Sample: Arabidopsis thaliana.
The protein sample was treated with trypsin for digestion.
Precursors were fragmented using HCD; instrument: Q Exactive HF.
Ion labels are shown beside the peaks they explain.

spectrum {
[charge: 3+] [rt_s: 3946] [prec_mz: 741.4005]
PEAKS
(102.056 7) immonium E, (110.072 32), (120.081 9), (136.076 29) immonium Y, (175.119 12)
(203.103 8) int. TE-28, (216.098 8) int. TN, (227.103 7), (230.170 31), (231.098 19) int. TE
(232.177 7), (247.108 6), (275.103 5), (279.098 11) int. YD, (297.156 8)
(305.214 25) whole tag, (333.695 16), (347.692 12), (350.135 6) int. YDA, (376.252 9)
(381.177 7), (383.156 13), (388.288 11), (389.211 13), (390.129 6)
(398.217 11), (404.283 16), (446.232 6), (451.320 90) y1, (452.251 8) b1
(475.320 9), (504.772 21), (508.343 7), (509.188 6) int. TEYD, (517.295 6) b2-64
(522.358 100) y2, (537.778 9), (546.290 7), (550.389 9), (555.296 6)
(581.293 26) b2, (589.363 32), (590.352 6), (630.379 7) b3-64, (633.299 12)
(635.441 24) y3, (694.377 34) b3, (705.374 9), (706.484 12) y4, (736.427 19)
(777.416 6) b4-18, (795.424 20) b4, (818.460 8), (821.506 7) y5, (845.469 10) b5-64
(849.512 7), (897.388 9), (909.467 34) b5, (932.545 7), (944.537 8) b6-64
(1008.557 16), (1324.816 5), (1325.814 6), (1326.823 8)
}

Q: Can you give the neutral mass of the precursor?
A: M = (m/z − 1.00728) × 3 = 2221.180 Da.

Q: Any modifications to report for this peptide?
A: Yes: a TMTpro tag on the N-terminus, oxidation on M1 and a TMTpro tag on K14.

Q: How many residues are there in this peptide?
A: Length: 14 residues.

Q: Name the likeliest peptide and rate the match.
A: {"(tmtpro)-M(ox)EITNVTEYDAIAK(tmtpro)": 0.99}